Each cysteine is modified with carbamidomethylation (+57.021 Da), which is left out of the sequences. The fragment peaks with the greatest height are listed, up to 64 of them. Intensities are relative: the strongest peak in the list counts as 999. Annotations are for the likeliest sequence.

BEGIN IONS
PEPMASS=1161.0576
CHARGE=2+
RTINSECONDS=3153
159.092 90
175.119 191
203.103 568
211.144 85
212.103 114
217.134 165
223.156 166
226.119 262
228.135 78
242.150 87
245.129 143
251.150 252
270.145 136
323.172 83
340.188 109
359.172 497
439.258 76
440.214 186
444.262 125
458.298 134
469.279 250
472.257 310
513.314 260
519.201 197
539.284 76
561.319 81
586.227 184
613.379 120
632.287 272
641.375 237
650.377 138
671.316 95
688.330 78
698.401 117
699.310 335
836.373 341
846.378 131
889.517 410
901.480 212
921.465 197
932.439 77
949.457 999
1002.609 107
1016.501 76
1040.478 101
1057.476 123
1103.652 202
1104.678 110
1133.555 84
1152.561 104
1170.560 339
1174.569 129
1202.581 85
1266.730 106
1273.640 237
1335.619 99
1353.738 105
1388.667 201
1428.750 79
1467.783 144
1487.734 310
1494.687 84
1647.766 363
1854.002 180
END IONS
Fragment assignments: y2 +PS 203.103, b2 +HL 251.150, b5 +PNV 561.319, b7 +CD 836.373, b8 +I 949.457, b10 +PQ 1174.569, b11 +V 1273.640, b12 +D 1388.667, b13 +V 1487.734, b14 +C 1647.766, b8-NH3 932.439, a2 223.156, a8 921.465, int. PFN 359.172, int. PQVD 440.214, int. PFNI 472.257, int. CPFN 519.201, int. PQVDV 539.284, int. PNVCD 586.227, int. PNVCDI 699.310
Best match: HLPNVCDIPQVDVCPFNIPS (confidence 0.99)
PTMs: only the fixed ones | Formula: C102H157N27O31S2 | Theoretical neutral mass: 2320.0980 Da | Mass error: +1.1 ppm | Intensity explained: 47% | Cleavages seen: 10 of 19 | Observed mass: 2320.101 Da | Termini: one end was not made by the enzyme | Order taken from the database: H1-L2, P3-V5, C6-D7, P9-Q10, P15-I18, P19-S20

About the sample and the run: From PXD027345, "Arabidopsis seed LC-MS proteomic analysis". organism=Arabidopsis thaliana. The study follows total protein levels in Arabidopsis seeds at five physiological stages of germination: dry seed and 6, 26, 48 and 72 hours after imbibition, each in three biological replicates. The proteome was compared with total and polysome-associated mRNA from the same extracts to test whether changes in polysome association precede changes in protein abundance. Sample conditions: strain: Columbia-0; material: germinating seeds; genotype: wild type; extract: total protein, chloroform/methanol precipitation, tryptic digest. Proteins were digested with trypsin. Note that the data were acquired on Q Exactive HF with HCD fragmentation.